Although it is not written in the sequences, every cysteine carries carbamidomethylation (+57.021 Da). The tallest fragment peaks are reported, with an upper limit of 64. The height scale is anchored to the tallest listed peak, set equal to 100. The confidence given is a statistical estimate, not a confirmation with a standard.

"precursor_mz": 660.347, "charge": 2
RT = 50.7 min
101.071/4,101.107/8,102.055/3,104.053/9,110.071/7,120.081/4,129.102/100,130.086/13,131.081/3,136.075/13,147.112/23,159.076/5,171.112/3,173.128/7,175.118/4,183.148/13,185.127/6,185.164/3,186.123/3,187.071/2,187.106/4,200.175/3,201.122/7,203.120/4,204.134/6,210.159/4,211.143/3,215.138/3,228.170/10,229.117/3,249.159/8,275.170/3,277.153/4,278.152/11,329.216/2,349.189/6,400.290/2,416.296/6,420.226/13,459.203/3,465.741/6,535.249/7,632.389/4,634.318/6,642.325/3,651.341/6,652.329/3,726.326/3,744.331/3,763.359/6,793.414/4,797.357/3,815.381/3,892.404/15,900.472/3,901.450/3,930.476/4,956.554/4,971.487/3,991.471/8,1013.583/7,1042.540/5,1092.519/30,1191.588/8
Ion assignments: y1 +K at 147.112, y2 +M at 278.152, y3 +A at 349.189, y4 +A at 420.226, y5 +N[Deamidated] at 535.249, y6 +V at 634.318, y7 +E at 763.359, y8 +E at 892.404, y9 +V at 991.471, y10 +T at 1092.519, y11 +V at 1191.588, b2 +KV at 228.170, b3 +T at 329.216, b8 at 900.472, b10 +AA at 1042.540, y1-H2O at 129.102, y1-NH3 at 130.086, b2-H2O at 210.159, b2-NH3 at 211.143, a1 at 101.107, a2 at 200.175, precursor-H2O²⁺ at 651.341, int N[Deamidated]A-CO at 159.076, int VT-CO at 173.128, int N[Deamidated]A at 187.071, int VT at 201.122, int VE at 229.117, int TVEE at 459.203, Imm-E at 102.055, Imm-M at 104.053
Rank 1: KVTVEEVN[Deamidated]AAMK
Certainty: confident, 99%
Chemical formula: C56H98N14O20S
Bonds covered: 11 of 11
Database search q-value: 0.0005
Precursor neutral mass: 1318.679 Da

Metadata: For digestion, trypsin was used. Peptides were fragmented with HCD and the spectra were recorded on Q Exactive Plus.